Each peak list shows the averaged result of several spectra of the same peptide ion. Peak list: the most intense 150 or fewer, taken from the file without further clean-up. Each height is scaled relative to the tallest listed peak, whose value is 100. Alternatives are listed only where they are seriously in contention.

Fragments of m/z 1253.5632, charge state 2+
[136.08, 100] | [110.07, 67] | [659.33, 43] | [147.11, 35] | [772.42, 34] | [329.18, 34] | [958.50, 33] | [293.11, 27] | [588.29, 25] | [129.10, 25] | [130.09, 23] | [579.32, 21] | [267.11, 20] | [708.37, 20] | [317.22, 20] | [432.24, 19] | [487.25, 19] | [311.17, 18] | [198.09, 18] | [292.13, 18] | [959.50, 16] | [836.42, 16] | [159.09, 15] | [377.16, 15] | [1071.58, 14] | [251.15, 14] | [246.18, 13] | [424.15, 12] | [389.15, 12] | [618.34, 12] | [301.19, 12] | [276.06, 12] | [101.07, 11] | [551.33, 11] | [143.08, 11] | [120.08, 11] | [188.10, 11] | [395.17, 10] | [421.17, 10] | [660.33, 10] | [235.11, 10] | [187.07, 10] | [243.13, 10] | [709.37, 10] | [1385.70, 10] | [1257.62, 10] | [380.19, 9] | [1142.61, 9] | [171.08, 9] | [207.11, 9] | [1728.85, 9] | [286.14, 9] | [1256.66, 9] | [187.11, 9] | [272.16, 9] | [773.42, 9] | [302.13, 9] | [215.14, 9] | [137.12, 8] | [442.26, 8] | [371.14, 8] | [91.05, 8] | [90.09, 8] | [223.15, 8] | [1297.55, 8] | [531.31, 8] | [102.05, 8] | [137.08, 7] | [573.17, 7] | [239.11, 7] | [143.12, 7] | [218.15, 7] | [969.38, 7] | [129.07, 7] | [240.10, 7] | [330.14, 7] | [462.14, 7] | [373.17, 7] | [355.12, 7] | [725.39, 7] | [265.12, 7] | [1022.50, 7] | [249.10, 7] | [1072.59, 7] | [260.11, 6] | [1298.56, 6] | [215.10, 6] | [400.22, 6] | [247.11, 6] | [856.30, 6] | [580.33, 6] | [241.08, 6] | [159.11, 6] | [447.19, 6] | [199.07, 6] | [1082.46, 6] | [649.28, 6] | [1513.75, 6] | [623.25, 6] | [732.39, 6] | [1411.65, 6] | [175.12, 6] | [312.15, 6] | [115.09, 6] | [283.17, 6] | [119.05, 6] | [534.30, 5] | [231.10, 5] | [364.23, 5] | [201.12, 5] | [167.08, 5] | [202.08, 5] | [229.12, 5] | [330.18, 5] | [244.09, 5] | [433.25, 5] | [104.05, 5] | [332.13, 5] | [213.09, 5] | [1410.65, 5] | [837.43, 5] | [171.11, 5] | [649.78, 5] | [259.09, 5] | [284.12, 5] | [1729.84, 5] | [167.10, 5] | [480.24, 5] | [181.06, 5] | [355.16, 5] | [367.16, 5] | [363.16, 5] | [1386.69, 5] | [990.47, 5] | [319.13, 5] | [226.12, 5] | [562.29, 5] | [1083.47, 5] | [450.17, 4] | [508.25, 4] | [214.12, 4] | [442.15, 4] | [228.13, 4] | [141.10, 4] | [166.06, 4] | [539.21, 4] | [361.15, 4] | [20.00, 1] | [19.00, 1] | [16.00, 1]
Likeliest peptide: GAYEMAYSQQ[Deamidated]EN[Deamidated]ALWIATSQSR, probability 0.10; alternatively GAYEMAYSQ[Deamidated]QEN[Deamidated]ALWIATSQSR, probability 0.10; alternatively GAYEMAYSQQEN[Deamidated]ALWIATSQ[Deamidated]SR, probability 0.10; alternatively GAYEMAYSQ[Deamidated]Q[Deamidated]ENALWIATSQSR, probability 0.05
Positional isomers that this scan does not fully resolve.
Fragment ions (best match): a2 101.07, immonium E 102.05, immonium M 104.05, b2 129.07, immonium Y 136.08, immonium Y isotope 137.08, immonium W 159.09, y1 175.12, b3 292.13, b4 421.17, b6 623.25

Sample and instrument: Biological source: Escherichia coli. Spectra were acquired by HCD fragmentation.